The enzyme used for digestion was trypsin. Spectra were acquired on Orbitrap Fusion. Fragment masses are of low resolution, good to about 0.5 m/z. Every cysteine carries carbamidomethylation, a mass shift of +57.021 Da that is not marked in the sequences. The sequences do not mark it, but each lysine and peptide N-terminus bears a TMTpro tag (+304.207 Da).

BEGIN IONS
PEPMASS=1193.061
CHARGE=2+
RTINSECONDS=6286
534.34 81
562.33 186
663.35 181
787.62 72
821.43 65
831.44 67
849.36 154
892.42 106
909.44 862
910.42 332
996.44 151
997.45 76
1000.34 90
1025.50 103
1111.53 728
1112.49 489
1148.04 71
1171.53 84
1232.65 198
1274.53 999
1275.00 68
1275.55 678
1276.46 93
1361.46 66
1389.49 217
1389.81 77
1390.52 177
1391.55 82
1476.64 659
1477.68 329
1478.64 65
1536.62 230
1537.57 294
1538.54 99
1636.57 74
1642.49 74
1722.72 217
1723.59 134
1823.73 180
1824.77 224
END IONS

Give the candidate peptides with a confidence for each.
#1 GAETWFDSYDCSQFVLR 99%

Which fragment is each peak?
1274.53 = y10, 909.44 = y7, 1111.53 = b7, 1476.64 = b10, 1112.49 = b7 M+1, 910.42 = y7 M+1, 1477.68 = b10 M+1, 1536.62 = y12, 1824.77 = y14 M+1, 1389.49 = y11, 1722.72 = y13, 562.33 = b3, 663.35 = b4, 1823.73 = y14, 849.36 = b5, 996.44 = b6, 892.42 = y7-NH3, 534.34 = y4 or a3, 997.45 = b6 M+1, 1636.57 = b11, 831.44 = b5-H2O, 1361.46 = b9, 821.43 = a5